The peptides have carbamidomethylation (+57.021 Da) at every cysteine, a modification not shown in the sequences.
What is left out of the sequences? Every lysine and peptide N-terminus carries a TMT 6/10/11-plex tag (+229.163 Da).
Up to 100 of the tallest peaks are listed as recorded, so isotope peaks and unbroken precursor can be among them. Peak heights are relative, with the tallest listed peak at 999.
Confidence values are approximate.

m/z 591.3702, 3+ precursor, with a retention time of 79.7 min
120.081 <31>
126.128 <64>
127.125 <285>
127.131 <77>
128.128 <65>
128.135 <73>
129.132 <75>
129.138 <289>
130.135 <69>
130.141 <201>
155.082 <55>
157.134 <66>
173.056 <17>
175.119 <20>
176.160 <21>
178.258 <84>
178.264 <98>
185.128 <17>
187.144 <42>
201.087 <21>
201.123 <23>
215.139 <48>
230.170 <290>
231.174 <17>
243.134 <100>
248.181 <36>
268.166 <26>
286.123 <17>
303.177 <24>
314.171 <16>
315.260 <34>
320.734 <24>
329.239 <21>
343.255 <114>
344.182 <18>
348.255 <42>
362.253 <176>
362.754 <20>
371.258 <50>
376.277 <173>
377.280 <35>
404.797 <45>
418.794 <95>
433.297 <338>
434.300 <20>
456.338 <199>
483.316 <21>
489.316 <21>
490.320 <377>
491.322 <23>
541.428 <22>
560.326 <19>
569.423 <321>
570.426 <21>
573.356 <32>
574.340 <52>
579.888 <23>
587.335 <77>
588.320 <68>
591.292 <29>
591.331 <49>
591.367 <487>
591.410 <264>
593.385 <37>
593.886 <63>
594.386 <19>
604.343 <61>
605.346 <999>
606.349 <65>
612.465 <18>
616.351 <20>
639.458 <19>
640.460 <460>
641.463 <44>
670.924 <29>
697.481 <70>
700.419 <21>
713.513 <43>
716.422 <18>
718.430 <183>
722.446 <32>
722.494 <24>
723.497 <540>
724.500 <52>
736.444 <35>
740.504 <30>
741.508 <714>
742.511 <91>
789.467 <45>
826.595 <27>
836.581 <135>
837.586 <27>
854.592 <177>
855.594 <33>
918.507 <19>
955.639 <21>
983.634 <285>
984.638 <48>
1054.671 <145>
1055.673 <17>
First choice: LLLATLEAIN[Deamidated]GGK (almost certain)
Modified residues: deamidation on N10
Formula: C75[13C]8H144N16[15N]2O23
Error: +1.5 ppm
Explained intensity: 82%
Bonds covered: 12 of 12
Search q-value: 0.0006
Measured neutral mass: 1771.089 Da
Order not shown by the fragments: none
Fragment matches: reporter 126.128 | reporter 127.125 | reporter 127.131 | reporter 128.128 | reporter 128.135 | reporter 129.132 | reporter 129.138 | reporter 130.135 | reporter 130.141 | internal LA-CO 157.134 | internal N[Deamidated]G 173.056 | internal LA 185.128 | internal TL-CO 187.144 | internal EA 201.087 | internal TL 215.139 | cleaved tag 230.170 | cleaved tag isotope 231.174 | internal LE 243.134 | y4++ 303.177 | internal LEA 314.171 | a1 315.260 | b1 343.255 | internal TLE 344.182 | y1 376.277 | y1 isotope 377.280 | y2 433.297 | y2 isotope 434.300 | b2 456.338 | y3 490.320 | y3 isotope 491.322 | a3 541.428 | b3 569.423 | b3 isotope 570.426 | y4-H2O 587.335 | y4-NH3 588.320 | prec+++ 591.367 | y4 605.346 | y4 isotope 606.349 | a4 612.465 | b4 640.460 | b4 isotope 641.463 | a5 713.513 | y5 718.430 | b5-H2O 723.497 | b5-H2O isotope 724.500 | b5 741.508 | b5 isotope 742.511 | y6 789.467 | a6 826.595 | b6-H2O 836.581 | b6-H2O isotope 837.586 | b6 854.592 | b6 isotope 855.594 | y7 918.507 | a7 955.639 | b7 983.634 | b7 isotope 984.638 | b8 1054.671 | b8 isotope 1055.673

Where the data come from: In terms of species, the sample is from Cricetulus griseus. Sample details: tmt channels: CHO-K1-IgG cells, CHL-YN-IgG cells, lung tissue (triplicates); fraction: 24. Proteolysis was carried out with trypsin. Instrument used: Orbitrap Fusion Lumos. Fragmentation used: HCD.